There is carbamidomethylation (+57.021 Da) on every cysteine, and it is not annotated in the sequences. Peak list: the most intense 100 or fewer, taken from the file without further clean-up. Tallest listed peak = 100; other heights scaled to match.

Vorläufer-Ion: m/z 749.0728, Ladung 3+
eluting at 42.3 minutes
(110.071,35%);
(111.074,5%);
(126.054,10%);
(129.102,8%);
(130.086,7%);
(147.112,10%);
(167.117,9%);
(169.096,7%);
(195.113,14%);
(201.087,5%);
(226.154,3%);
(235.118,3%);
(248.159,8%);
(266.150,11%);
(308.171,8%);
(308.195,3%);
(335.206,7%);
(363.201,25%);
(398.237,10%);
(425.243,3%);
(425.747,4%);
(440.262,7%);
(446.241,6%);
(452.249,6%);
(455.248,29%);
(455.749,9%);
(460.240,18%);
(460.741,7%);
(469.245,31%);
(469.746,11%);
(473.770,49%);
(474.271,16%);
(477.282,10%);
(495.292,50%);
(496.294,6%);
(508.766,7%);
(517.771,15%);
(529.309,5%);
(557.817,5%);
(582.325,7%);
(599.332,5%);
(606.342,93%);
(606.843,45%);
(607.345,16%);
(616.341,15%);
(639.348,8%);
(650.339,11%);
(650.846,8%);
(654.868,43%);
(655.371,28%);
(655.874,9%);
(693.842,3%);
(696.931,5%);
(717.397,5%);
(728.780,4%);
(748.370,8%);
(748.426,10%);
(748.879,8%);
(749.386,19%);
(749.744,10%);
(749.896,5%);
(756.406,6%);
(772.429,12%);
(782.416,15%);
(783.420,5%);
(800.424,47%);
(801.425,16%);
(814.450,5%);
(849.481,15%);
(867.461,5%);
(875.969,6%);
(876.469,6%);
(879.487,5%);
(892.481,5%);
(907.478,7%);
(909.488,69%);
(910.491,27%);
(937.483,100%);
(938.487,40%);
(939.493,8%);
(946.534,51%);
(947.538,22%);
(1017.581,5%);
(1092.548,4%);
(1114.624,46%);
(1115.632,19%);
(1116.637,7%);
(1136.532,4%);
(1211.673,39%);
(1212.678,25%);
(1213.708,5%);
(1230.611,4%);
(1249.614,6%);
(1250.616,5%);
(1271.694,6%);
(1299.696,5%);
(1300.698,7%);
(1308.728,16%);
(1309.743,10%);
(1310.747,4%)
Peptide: RSSVVSPSHPPPAPPLGSPPGPK
Match probability: 99%
Mods: none
Elemental formula: C101H161N29O29
Monoisotopic mass: 2244.2015 Da
Cleavages seen: 13 of 22
From protein: Actin-binding protein WASF2 (WASF2, Q9Y6W5)
Location: 291-313
Order not fixed by the main ion series: R1-V5, P7-S8, P12-A13, P15-L16, P20-P22
Peak assignments: 937.483 b9, 606.342 y13²⁺, 909.488 a9, 946.534 y10, 495.292 y5, 473.770 y10²⁺, 800.424 b8, 1114.624 y12, 606.843 y13²⁺+i, 654.868 y14²⁺, 938.487 b9+i, 1211.673 y13, 110.071 imm(H), 469.245 b9²⁺, 655.371 y14²⁺+i, 910.491 a9+i, 1212.678 y13+i, 363.201 internal PPPA, 947.538 y10+i, 1115.632 y12+i, 460.240 b9-H2O²⁺, 474.271 y10²⁺+i, 607.345 y13²⁺+2i, 1308.728 y14, 801.425 b8+i, 616.341 b6, 849.481 y9, 782.416 b8-H2O, 517.771 b10²⁺, 195.113 internal PP, 772.429 a8, 469.746 b9²⁺+i, 266.150 internal PPA, 650.339 b13²⁺, 398.237 y4, 147.112 y1, 655.874 y14²⁺+2i, 167.117 internal PP-CO, 650.846 b13²⁺+i, 939.493 b9+2i, 129.102 y1-H2O, 639.348 y7, 130.086 y1-NH3, 1116.637 y12+2i, 582.325 y6, 169.096 internal PA, 460.741 b9-H2O²⁺+i, 508.766 b10-H2O²⁺, 496.294 y5+i, 875.969 b18²⁺, 452.249 internal PPLGS, 876.469 b18²⁺+i, 783.420 b8-H2O+i, 529.309 b5, 557.817 y12²⁺, 111.074 imm(H)+i, 235.118 internal HP, 425.243 y9²⁺, 226.154 y2-H2O, 308.195 internal PPL

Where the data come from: Source organism: Homo sapiens. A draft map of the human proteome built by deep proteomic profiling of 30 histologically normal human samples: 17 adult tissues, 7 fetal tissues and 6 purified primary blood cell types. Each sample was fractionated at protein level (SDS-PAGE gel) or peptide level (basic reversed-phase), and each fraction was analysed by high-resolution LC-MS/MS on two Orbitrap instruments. Recorded for this sample: clinical group: histologically normal; time: adult; material: CD8+ T cells; extract: SDS-PAGE gel protein fractionation; method: gel fractionation, LTQ Orbitrap Elite; fraction: 11. Enzyme: trypsin. Fragmentation by HCD.